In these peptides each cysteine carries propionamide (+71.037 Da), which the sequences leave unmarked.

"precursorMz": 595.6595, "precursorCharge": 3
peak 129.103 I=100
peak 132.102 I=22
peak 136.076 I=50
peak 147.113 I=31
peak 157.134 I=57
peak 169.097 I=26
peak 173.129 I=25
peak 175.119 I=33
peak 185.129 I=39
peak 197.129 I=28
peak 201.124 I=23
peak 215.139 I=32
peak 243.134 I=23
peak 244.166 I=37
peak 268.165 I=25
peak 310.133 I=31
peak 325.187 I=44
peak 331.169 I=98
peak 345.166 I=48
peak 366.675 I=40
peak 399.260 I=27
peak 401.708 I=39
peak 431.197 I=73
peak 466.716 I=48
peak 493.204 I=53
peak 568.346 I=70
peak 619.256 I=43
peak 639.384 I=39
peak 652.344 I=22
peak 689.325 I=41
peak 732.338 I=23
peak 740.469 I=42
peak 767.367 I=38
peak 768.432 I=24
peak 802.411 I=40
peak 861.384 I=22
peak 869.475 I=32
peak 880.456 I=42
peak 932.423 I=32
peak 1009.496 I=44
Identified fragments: 431.20 -> b8(2+), 466.72 -> b9(2+), 619.26 -> b6, 740.47 -> y8, 366.68 -> b7(2+), 639.38 -> y13-18(2+), 932.42 -> b9, 310.13 -> b6(2+), 399.26 -> y4, 268.17 -> internal PAV, 732.34 -> b7, 132.10 -> y1, 861.38 -> b8
Rank 1: HSHAGELEALGGVKPAVL
Chance of being right: 90%
Modifications: none
Chemical formula: C79H129N23O24
Calculated monoisotopic mass: 1783.9581 Da
Precursor error: -0.8 ppm
Intensity explained: 29%
Cleavages seen: 7 of 17
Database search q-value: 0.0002
Peptide ends: one end was not made by the enzyme
Residues the ladder does not order: H1-E6, G11-K14, P15-V17

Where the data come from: The sample was sourced from Homo sapiens. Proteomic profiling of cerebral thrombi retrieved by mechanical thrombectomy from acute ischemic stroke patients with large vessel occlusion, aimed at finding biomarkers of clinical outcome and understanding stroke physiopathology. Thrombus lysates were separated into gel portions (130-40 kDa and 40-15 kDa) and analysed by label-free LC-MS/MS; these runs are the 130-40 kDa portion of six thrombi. Recorded for this sample: material: cerebral thrombus; clinical group: acute ischemic stroke with large vessel occlusion; treatment: mechanical thrombectomy; extract: gel portion 130-40 kDa, in-gel tryptic digest. Digestion was done with trypsin. Precursors were fragmented using HCD; instrument: Q Exactive.